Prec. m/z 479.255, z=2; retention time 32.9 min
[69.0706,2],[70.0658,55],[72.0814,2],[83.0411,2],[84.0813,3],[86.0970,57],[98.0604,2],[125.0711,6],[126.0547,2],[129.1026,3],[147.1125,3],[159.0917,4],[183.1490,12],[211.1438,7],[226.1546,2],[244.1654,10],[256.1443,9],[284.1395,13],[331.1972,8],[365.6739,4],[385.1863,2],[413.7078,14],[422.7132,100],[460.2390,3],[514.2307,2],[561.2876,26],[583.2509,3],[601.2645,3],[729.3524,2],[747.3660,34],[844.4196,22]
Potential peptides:
1. IPWTESPK (prob. 99%)
Modified residues: none; Molecular formula: C45H68N10O13; Calculated monoisotopic mass: 956.4967 Da; Explained intensity: 96%; Cleavages seen: 7 of 7; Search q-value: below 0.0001; From protein: Glutamine synthetase (Pden_4462, A1BAI2); Protein's organism: Paracoccus denitrificans; Measured neutral mass: 956.495 Da; Order not fixed by the main ion series: none
Peak identities:
70.0658: immonium P
84.0813: immonium K-NH3
86.0970: immonium L/I
129.1026: y1-H2O
147.1125: y1
159.0917: immonium W
183.1490: a2
211.1438: b2
226.1546: y2-H2O
244.1654: y2
256.1443: int(PW-CO)
284.1395: int(PW)
331.1972: y3
365.6739: y6-NH3²⁺
385.1863: int(PWT)
413.7078: y7-H2O²⁺
422.7132: y7²⁺
460.2390: y4
514.2307: int(PWTE)
561.2876: y5
601.2645: int(PWTES)
729.3524: y6-H2O
747.3660: y6
844.4196: y7

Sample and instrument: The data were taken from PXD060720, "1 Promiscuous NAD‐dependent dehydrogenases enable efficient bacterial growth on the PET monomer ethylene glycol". The sample comes from Paracoccus denitrificans SD1. Sample details: material: cells. The protease here was trypsin. Spectra were recorded on Orbitrap Exploris 480 using HCD fragmentation.